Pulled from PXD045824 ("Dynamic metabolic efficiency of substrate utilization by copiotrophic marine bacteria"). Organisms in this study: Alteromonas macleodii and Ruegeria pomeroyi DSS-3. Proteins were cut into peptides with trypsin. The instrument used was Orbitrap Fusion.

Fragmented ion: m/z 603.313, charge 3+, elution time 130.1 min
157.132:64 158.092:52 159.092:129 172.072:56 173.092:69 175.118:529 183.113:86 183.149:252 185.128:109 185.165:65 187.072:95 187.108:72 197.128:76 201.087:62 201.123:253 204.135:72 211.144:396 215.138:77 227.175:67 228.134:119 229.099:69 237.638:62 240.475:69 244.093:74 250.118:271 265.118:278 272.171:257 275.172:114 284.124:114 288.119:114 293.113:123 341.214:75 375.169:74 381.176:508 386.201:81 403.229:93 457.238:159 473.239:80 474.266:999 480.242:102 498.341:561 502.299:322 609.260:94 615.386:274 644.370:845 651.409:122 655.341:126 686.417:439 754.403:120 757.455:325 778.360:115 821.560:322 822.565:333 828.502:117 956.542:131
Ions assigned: 175.118 [y_1 +R], 474.266 [y_4 +PTT], 237.638 [y_4++], 644.370 [y_6 +GI], 757.455 [y_7 +L], 828.502 [y_8 +A], 293.113 [b_2 +EY], 778.360 [b_7], 158.092 [y_1-NH3], 457.238 [y_4-NH3], 473.239 [b_4-H2O], 265.118 [a_2], 288.119 [internal SEA]
ID: EYVVSEAMAALGIPTTR (prob. 0.90)
Modifications: none
Chemical formula: C79H130N20O26S
Theoretical neutral mass: 1806.9186 Da
Explained intensity: 36%
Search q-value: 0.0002
Source protein: Protein nucleotidyltransferase YdiU (ydiU, Q5LQK9)
Residues: 132-148
Neutral mass: 1806.917 Da
Order not shown by the fragments: E1-Y2, V3-A7, M8-A9, G12-I13, P14-T16